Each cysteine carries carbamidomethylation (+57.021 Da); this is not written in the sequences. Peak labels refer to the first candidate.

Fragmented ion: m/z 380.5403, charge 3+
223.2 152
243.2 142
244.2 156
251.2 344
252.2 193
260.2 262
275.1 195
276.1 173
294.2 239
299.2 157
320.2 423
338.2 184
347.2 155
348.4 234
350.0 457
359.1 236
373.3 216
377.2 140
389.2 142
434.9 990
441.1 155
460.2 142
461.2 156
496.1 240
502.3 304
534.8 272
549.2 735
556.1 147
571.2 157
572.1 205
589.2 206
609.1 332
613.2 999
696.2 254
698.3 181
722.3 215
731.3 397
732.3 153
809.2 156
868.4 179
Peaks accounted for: y2 +IK 260.2, y3 +L 373.3, y6 +NED 731.3, y7 +H 868.4, y7++ 434.9, y9++ +SL 534.8, b8++ 441.1, y2-NH3 243.2, a3 244.2, y6 13C 732.3
Candidate: ASLHNEDLIK
Confidence: very high
Modified residues: none | Chemical formula: C49H82N14O17 | Calculated monoisotopic mass: 1138.5982 Da | Cleavages seen: 5 of 9 | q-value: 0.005 | From protein: DNA ligase (ligA, O31498) | Order taken from the database: S2-L3, N5-D7, I9-K10

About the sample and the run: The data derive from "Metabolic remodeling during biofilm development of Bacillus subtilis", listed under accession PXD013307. Derived from Bacillus subtilis subsp. subtilis NCIB 3610 = ATCC 6051 = DSM 10. The sample: strain: NCIB 3610; material: pellicle biofilm cells; time: 28 h. Protease for the digest: trypsin. The method of fragmentation was HCD. Expect fragment mass errors of up to 0.5 m/z.